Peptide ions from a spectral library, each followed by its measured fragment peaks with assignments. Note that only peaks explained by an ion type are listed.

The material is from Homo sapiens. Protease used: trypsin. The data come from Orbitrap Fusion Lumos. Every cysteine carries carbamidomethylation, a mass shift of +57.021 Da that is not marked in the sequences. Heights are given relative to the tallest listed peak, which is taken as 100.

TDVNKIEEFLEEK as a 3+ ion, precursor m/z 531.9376
(923.4330,100.0) = y7
(1036.5164,85.5) = y8
(217.0816,81.2) = b2
(189.0865,54.9) = a2
(276.1550,44.6) = y2
(689.3661,43.4) = y11^2+
(794.3919,43.1) = y6
(639.8320,41.5) = y10^2+
(746.8793,40.9) = y12^2+
(665.3500,40.5) = y5
(518.2814,37.1) = y4
(258.1446,32.3) = y2-18
(147.1124,30.2) = y1
(387.1872,29.5) = y3-18
(243.1431,29.5) = int(NK)
(582.8109,29.3) = y9^2+
(405.1976,25.5) = y3
(1164.6123,21.4) = y9
(680.8571,15.0) = y11-17^2+
(455.2963,14.8) = int(VNKI)
(905.4250,14.1) = y7-18
(800.4185,13.6) = b7
(738.3688,12.8) = y12-17^2+
(631.3198,12.6) = y10-17^2+
(214.1183,10.5) = int(VN)
(671.3724,10.4) = b6
(342.2122,9.2) = int(VNK)
(929.4514,8.7) = b8
(430.1934,8.0) = b4
(1278.6453,8.0) = y10
(776.3835,7.6) = y6-18
(199.0706,7.4) = b2-18
(356.2285,7.3) = int(NKI)
Confidence: 99%